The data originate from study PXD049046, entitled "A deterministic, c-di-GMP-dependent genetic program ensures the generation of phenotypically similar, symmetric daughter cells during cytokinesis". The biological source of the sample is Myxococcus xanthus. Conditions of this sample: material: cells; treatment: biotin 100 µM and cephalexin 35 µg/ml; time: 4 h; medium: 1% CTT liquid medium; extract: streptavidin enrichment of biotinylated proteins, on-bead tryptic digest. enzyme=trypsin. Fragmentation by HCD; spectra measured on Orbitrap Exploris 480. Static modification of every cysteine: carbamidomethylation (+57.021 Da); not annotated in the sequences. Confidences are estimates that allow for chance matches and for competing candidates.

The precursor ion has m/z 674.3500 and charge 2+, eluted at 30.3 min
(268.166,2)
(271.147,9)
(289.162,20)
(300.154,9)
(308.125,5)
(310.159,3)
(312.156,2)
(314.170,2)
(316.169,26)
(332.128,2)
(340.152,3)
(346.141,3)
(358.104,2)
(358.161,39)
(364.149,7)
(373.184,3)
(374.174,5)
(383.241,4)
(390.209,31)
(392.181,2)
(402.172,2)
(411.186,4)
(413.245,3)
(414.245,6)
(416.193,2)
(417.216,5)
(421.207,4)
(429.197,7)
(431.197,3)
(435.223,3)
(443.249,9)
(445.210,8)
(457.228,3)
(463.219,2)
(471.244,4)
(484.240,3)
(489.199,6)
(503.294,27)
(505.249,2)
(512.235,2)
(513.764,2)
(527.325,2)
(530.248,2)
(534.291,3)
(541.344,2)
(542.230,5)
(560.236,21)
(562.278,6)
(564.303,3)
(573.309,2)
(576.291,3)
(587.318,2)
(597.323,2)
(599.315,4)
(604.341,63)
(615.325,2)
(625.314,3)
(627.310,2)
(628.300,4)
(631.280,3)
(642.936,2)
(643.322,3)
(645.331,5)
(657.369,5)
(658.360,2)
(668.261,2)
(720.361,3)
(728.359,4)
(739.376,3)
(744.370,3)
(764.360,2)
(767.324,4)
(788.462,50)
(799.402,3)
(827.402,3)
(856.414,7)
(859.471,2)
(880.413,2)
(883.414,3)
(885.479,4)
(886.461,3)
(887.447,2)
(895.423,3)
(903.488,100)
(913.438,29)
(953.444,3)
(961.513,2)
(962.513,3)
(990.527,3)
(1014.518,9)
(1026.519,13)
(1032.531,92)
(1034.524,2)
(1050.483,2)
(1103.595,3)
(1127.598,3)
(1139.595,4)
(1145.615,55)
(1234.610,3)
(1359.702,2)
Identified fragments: y3 +GGR at 289.162; y4 +T at 390.209; y5 +L at 503.294; y6 +T at 604.341; y8 +IA at 788.462; y9 +D at 903.488; y10 +E at 1032.531; y11 +L at 1145.615; y11++ at 573.309; b3 +AML at 316.169; b4 +E at 445.210; b5 +D at 560.236; y4-NH3 at 373.184; y6-NH3 at 587.318; y7-H2O at 657.369; y9-H2O at 885.479; y9-NH3 at 886.461; y10-H2O at 1014.518; y11-H2O at 1127.598; y11-H2O++ at 564.303; b5-H2O at 542.230; b8-H2O at 827.402; a4 at 417.216; int DIA at 300.154; int LED-H2O at 340.152; int LED at 358.161; int MLE at 374.174; int EDIA at 429.197; int LEDI at 471.244; int MLED at 489.199
Likeliest peptide: AMLEDIATLTGGR
Match confidence: very strong, 99%
Alternatives: nothing close
PTMs: none
Elemental formula: C56H98N16O20S
Theoretical neutral mass: 1346.6864 Da
Matched intensity: 70%
Cleavages seen: 8 of 12
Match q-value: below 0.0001
Protein: Chaperonin GroEL 2 (groEL2, Q1D2S1)
Protein positions: 286-298
Protein's organism: Myxococcus xanthus